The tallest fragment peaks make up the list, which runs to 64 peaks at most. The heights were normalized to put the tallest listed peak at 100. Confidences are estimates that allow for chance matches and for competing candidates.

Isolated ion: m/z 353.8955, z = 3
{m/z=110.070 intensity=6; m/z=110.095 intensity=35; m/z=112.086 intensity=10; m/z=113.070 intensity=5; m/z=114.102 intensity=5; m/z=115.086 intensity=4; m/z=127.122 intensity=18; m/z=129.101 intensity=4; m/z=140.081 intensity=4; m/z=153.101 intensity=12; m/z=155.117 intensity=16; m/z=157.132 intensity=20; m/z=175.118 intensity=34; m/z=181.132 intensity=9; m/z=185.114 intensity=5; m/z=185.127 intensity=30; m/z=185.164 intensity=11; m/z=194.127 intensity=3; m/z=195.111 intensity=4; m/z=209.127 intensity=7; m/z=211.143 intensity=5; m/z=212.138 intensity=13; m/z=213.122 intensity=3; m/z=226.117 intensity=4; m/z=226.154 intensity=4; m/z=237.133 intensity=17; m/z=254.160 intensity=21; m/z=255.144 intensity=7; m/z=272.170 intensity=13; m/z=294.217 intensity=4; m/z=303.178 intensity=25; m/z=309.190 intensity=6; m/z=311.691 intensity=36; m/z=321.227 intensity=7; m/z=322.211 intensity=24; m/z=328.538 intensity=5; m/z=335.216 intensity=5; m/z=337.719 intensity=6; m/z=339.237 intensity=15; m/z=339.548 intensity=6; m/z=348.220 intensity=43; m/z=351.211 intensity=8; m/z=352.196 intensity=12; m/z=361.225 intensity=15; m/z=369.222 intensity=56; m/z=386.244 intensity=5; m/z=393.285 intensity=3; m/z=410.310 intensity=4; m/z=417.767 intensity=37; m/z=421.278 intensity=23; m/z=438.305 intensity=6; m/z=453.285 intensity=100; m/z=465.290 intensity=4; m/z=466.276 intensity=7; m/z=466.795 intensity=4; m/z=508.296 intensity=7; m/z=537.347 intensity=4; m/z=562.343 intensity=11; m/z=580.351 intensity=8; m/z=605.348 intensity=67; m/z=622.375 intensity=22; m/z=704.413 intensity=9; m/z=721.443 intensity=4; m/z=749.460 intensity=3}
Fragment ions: 175.118 -> y1, 272.170 -> y2, 369.222 -> y3, 185.114 -> y3²⁺, 622.375 -> y5, 311.691 -> y5²⁺, 721.443 -> y6, 361.225 -> y6²⁺, 417.767 -> y7²⁺, 453.285 -> y8²⁺, 155.117 -> b1, 226.154 -> b2, 339.237 -> b3, 438.305 -> b4, 254.160 -> y2-H2O, 255.144 -> y2-NH3, 351.211 -> y3-H2O, 352.196 -> y3-NH3, 508.296 -> y4-NH3, 605.348 -> y5-NH3, 303.178 -> y5-NH3²⁺, 704.413 -> y6-NH3, 209.127 -> b2-NH3, 321.227 -> b3-H2O, 322.211 -> b3-NH3, 421.278 -> b4-NH3, 211.143 -> b4-NH3²⁺, 337.719 -> b6-NH3²⁺, 386.244 -> b7-NH3²⁺, 127.122 -> a1, 410.310 -> a4, 348.220 -> precursor-NH3³⁺, 157.132 -> int. AL-CO, 185.127 -> int. AL, 195.111 -> int. PP, 112.086 -> imm R-NH3
Candidates, best first:
1) [Delta:H(2)C(2)]-KALVPRPPR (prob. 90%)
Modifications: an acetaldehyde adduct on the N-terminus
Theoretical neutral mass: 1058.6713 Da
Precursor mass error: -6.2 ppm
Backbone bonds with an ion: 7 of 8
Organism: Flavobacterium johnsoniae

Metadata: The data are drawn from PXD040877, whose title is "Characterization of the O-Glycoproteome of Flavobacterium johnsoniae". The specimen is from Flavobacterium johnsoniae UW101. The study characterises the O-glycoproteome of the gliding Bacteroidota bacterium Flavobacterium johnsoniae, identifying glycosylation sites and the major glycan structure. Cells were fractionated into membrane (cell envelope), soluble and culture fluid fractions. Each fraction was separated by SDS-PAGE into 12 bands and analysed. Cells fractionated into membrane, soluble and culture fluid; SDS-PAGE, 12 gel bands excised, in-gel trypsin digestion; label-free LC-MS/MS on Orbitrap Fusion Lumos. Sample conditions: strain: UW101; material: soluble fraction; extract: SDS-PAGE gel bands, trypsin digest. Digest: trypsin. MS used: Orbitrap Fusion Lumos.